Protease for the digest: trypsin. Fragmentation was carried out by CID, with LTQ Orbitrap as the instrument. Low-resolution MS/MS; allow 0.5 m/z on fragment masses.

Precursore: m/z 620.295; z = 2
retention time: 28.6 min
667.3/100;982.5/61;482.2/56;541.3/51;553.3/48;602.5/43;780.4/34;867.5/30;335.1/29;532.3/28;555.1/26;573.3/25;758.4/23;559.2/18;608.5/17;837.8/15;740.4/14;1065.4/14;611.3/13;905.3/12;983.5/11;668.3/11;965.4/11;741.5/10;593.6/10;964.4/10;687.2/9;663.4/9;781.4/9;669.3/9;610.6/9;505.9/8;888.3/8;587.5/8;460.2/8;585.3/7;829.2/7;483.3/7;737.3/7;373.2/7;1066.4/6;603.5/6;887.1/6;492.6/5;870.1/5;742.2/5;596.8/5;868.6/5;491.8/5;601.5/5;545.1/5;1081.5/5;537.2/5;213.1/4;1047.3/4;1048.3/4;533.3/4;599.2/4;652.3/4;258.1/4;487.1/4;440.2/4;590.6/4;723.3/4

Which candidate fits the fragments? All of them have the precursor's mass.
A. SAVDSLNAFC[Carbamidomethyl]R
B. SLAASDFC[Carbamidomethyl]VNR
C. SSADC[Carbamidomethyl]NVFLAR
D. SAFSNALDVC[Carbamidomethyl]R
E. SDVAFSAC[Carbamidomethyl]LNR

Best fit: A
Ion matches (b and y): 18 for A, 2 for B, 4 for C, 5 for D and 3 for E.

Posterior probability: 99%
Annotation:
335.1 y2
482.2 y3
553.3 y4
667.3 y5
780.4 y6
867.5 y7
982.5 y8
491.8 y8++
1081.5 y9
541.3 y9++
258.1 b3
373.2 b4
460.2 b5
573.3 b6
687.2 b7
758.4 b8
1065.4 b10
964.4 y8-H2O
965.4 y8-NH3
532.3 y9-H2O++
740.4 b8-H2O
611.3 prec-H2O++
483.3 y3 isotope
668.3 y5 isotope
781.4 y6 isotope
868.6 y7 isotope
983.5 y8 isotope
1066.4 b10 isotope